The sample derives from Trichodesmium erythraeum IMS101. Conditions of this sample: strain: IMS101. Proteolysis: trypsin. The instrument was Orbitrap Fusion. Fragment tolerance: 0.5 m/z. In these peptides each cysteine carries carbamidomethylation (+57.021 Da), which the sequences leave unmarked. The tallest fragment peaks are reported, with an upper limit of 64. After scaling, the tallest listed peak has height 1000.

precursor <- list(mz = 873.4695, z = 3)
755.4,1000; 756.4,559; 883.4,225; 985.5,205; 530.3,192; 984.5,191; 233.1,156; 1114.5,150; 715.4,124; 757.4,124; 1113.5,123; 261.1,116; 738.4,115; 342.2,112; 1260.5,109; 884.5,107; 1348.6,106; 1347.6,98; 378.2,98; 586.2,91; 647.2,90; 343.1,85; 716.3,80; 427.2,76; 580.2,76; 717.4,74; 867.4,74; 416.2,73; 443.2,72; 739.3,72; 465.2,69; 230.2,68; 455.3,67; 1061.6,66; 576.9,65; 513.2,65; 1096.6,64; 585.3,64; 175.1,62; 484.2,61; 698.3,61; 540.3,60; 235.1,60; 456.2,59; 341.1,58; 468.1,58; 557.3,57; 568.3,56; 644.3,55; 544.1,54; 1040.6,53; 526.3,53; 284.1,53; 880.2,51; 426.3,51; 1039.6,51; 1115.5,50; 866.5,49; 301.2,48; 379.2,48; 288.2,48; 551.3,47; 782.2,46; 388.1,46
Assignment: FIINNIIAASLTSFETQPQNQLR
Probability correct: 99%
Formula: C117H188N32O36 | Theoretical neutral mass: 2617.3864 Da | Share of listed intensity explained: 63% | Bond coverage: 13 of 22 | Organism: Trichodesmium erythraeum | Observed mass: 2617.387 Da
Marked peaks: y1 at 175.1 | y2 at 288.2 | y3 at 416.2 | y4 at 530.3 | y6 at 755.4 | y6++ at 378.2 | y7 at 883.4 | y8 at 984.5 | y9 at 1113.5 | y9++ at 557.3 | y10 at 1260.5 | y11 at 1347.6 | b2 at 261.1 | b6 at 715.4 | b11++ at 586.2 | y4-NH3 at 513.2 | y6-NH3 at 738.4 | y7-NH3 at 866.5 | y9-NH3 at 1096.6 | b5-NH3 at 585.3 | b6-NH3 at 698.3 | b10-H2O at 1039.6 | b10-NH3 at 1040.6 | b11-H2O++ at 576.9 | a2 at 233.1 | y20-NH3++ or y20-H2O++ at 1114.5 | y6-NH3 13C at 739.3 | y6 13C at 756.4 | y7 13C at 884.5